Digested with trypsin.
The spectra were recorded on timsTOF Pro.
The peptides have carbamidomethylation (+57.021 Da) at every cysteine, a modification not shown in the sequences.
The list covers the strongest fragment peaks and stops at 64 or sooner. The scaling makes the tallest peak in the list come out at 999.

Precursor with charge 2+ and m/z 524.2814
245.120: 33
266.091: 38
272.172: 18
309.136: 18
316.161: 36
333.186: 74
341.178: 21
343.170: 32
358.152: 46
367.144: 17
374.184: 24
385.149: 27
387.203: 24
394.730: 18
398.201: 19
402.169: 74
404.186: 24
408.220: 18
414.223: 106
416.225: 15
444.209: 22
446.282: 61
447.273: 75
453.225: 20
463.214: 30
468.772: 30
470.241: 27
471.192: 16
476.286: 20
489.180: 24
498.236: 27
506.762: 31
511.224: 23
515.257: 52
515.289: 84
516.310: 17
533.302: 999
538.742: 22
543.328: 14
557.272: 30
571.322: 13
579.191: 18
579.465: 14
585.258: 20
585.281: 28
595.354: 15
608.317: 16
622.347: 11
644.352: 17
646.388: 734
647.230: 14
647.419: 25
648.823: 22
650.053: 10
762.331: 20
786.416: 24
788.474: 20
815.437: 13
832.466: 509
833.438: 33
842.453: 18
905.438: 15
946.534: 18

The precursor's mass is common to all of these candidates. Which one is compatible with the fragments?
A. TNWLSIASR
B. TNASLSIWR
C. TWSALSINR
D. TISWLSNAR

Option A, TNWLSIASR. Ion types: b and y; matched: 6 for A, 1 for B, 0 for C and 1 for D.

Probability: 99%
Assignments: 245.120 [y2-NH3]; 316.161 [y3-NH3]; 333.186 [y3]; 374.184 [a3]; 385.149 [b3-NH3]; 387.203 [WLS internal]; 408.220 [y7-NH3 2+]; 498.236 [b4-NH3]; 515.257 [b4]; 515.289 [y5-H2O]; 533.302 [y5]; 585.258 [b5-NH3]; 646.388 [y6]; 786.416 [b7]; 815.437 [y7-NH3]; 832.466 [y7]